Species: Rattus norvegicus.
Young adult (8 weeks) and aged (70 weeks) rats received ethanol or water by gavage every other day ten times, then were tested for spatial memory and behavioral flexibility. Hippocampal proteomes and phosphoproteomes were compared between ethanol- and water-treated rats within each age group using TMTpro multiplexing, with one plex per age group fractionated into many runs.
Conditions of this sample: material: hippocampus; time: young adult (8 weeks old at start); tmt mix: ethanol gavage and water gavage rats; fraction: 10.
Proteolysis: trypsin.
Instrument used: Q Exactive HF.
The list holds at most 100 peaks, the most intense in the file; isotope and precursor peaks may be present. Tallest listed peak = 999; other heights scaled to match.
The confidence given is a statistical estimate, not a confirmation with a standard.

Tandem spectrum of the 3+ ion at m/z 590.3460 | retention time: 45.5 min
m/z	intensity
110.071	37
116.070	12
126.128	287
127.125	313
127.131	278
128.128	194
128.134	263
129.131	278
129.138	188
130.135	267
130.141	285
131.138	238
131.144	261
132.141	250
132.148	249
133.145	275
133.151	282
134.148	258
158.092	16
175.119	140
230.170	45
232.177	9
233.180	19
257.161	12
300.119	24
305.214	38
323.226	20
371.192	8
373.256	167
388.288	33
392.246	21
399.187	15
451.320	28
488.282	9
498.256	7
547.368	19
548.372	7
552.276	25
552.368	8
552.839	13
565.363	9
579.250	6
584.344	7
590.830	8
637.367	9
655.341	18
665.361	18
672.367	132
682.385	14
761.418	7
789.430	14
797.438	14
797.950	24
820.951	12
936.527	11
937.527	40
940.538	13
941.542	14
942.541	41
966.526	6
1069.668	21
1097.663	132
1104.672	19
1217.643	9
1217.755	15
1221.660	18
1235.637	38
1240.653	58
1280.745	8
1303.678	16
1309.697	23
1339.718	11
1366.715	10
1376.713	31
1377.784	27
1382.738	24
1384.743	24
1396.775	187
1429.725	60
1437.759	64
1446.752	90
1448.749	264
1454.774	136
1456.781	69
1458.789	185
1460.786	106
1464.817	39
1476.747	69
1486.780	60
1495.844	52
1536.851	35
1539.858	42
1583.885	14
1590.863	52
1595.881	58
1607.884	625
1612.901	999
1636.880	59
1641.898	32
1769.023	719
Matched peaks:
175.119 → y1 +R
373.256 → y3 +VV
488.282 → y4 +D
672.367 → y6 +PS
1104.672 → y7 +K(tmtpro)
552.839 → y7++
1217.755 → y8 +L
1377.784 → y9 +C(cam)
392.246 → b1 +(tmtpro)-S
552.276 → b2 +C(cam)
665.361 → b3 +L
1097.663 → b4 +K(tmtpro)
1396.775 → b7 +PSD
1495.844 → b8 +V
158.092 → y1-NH3
257.161 → y2-NH3
655.341 → y6-NH3
637.367 → a3
1069.668 → a4
584.344 → precursor-H2O+++
1769.023 → precursor
305.214 → cleaved tag
126.128 → reporter
127.125 → reporter
127.131 → reporter
128.128 → reporter
128.134 → reporter
129.131 → reporter
129.138 → reporter
130.135 → reporter
130.141 → reporter
131.138 → reporter
131.144 → reporter
132.141 → reporter
132.148 → reporter
133.145 → reporter
133.151 → reporter
134.148 → reporter
Proposed sequence: (tmtpro)-SC(cam)LK(tmtpro)PSDVVR
Conf.: 99%
Modifications: a TMTpro tag on the N-terminus, carbamidomethylation on C2 and a TMTpro tag on K4
Elemental formula: C64[13C]14H135N17[15N]4O22S
Precursor mass error: -0.0 ppm
Bonds covered: 8 of 9
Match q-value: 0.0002
Protein's organism: Rattus norvegicus
Observed mass: 1768.016 Da